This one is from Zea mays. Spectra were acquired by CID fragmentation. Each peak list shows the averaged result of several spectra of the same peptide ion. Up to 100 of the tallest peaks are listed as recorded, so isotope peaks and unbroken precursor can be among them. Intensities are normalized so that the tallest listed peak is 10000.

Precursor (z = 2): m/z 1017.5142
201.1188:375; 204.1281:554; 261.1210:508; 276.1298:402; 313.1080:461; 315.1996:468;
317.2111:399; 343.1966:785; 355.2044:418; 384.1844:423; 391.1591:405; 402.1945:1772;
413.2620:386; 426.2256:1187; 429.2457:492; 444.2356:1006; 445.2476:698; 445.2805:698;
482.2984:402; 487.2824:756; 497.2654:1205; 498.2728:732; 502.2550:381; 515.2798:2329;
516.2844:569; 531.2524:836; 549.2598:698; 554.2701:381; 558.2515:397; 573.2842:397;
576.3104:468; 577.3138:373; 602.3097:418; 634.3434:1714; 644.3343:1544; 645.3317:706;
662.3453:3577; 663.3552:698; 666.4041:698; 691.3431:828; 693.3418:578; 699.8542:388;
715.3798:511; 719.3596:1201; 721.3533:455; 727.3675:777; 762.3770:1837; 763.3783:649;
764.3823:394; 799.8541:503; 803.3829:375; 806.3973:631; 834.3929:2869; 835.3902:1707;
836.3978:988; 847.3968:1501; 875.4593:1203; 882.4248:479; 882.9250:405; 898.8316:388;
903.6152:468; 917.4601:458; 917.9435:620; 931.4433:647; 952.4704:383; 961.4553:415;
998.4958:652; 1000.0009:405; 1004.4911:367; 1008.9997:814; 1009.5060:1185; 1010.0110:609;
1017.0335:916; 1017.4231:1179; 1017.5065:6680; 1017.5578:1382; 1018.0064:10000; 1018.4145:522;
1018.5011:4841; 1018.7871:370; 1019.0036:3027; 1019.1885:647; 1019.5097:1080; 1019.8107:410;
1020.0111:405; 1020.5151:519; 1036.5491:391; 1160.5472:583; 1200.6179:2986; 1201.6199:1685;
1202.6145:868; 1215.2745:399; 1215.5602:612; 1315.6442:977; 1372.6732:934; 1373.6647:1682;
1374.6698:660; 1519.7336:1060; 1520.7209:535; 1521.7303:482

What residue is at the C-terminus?
Lysine (K)

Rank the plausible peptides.
ISAATAFGDPDLLADMQIGK (confidence 99%)

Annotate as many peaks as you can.
b2 at 201.1188 | y2 at 204.1281 | internal-AFG at 276.1298 | a4 at 315.1996 | y3 at 317.2111 | b4 at 343.1966 | internal-AFGD at 391.1591 | b5-H2O at 426.2256 | b5 at 444.2356 | y4 at 445.2805 | a6 at 487.2824 | b6-H2O at 497.2654 | b6-H2O M+1 at 498.2728 | b6 at 515.2798 | b6 M+1 at 516.2844 | y5 at 576.3104 | a7 at 634.3434 | b7-H2O at 644.3343 | b7-H2O M+1 at 645.3317 | b7 at 662.3453 | b7 M+1 at 663.3552 | y6 at 691.3431 | b8 at 719.3596 | y7 at 762.3770 | y7 M+1 at 763.3783 | y7 M+2 at 764.3823 | a9 at 806.3973 | b9 at 834.3929 | b9 M+1 at 835.3902 | b9 M+2 at 836.3978 | y8 at 875.4593 | y18^2+ at 917.4601 | b10 at 931.4433 | y19-NH3^2+ at 952.4704 | precursor-NH3^2+ at 1008.9997 | precursor-NH3^2+ M+1 at 1009.5060 | precursor-NH3^2+ M+2 at 1010.0110 | precursor^2+ at 1017.5065 | precursor^2+ M+1 at 1018.0064 | precursor^2+ M+2 at 1018.5011 | precursor^2+ M+3 at 1019.0036 | y11 at 1200.6179 | y11 M+1 at 1201.6199 | y11 M+2 at 1202.6145 | y12 at 1315.6442 | y13 at 1372.6732 | y14 at 1519.7336 | y14 M+1 at 1520.7209 | y14 M+2 at 1521.7303

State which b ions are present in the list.
b2, b4, b5, b6, b7, b8, b9 and b10.

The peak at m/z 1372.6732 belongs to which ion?
The peak at m/z 1372.6732 belongs to y13, i.e. the last 13 residues (GDPDLLADMQIGK), charge 1+.

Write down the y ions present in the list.
y2, y3, y4, y5, y6, y7, y8, y11, y12, y13, y14 and y18.